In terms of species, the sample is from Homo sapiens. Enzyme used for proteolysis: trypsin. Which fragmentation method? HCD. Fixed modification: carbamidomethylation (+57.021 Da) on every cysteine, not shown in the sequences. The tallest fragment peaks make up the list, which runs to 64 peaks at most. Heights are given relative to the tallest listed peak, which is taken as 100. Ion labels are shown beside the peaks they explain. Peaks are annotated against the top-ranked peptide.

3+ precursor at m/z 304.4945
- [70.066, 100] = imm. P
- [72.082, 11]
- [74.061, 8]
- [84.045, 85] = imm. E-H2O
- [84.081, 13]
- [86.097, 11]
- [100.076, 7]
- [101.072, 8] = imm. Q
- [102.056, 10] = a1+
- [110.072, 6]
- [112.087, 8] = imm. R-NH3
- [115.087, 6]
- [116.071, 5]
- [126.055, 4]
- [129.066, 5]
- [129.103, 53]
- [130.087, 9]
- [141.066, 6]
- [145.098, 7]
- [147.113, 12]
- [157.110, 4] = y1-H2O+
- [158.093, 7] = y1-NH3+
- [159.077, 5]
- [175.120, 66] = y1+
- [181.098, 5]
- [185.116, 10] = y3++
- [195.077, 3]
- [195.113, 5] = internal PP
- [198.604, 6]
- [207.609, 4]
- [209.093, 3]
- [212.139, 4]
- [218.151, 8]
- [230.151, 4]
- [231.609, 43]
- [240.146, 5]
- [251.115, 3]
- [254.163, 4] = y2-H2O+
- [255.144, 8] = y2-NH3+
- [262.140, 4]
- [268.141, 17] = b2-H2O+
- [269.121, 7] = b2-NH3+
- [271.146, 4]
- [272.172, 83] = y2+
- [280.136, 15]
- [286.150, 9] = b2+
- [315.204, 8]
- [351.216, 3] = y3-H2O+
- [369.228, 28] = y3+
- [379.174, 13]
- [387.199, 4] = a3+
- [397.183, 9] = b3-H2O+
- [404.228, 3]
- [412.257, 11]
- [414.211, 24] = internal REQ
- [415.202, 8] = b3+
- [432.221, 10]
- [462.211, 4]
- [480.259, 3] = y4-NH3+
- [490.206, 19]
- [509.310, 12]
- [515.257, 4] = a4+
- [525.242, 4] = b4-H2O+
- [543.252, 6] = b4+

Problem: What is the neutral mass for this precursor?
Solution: 910.462 Da, where the mass equals 3 times (m/z − 1.00728).

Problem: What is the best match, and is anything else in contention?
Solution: EREQPPR - near certain